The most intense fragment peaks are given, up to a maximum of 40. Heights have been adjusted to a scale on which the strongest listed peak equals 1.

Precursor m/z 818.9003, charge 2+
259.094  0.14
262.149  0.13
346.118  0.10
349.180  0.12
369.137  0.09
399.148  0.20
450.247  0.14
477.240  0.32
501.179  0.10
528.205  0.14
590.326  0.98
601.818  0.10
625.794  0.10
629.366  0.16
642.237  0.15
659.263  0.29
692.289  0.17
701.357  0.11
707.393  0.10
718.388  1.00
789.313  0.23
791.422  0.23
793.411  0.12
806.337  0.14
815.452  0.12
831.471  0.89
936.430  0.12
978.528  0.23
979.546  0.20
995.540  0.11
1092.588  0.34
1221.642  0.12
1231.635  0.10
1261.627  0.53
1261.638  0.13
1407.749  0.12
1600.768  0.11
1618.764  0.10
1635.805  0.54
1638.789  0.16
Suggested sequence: SAEEQNFLQLQSSR
Match probability: 99%
Other contenders: none
PTMs: none
Molecular formula: C68H109N21O26
Error: +0.5 ppm
Intensity explained: 58%
Protein's organism: Homo sapiens
Observed mass: 1635.786 Da
Order taken from the database: S1-Q5, S13-R14
Fragment ions:
* 259.094 = int EE
* 262.149 = y2
* 349.180 = y3
* 399.148 = b4-18
* 477.240 = y4
* 590.326 = y5
* 601.818 = y10-18^2
* 642.237 = b6-17
* 659.263 = b6
* 701.357 = y6-17
* 718.388 = y6
* 789.313 = b7-17
* 806.337 = b7
* 831.471 = y7
* 978.528 = y8
* 1092.588 = y9

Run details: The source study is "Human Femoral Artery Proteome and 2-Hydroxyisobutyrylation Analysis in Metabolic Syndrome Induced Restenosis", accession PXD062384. This sample is of Homo sapiens origin. Peptides were generated by digestion with trypsin. MS instrument: timsTOF Pro. Fragments with a clear isotope pattern were recalculated as singly charged ions.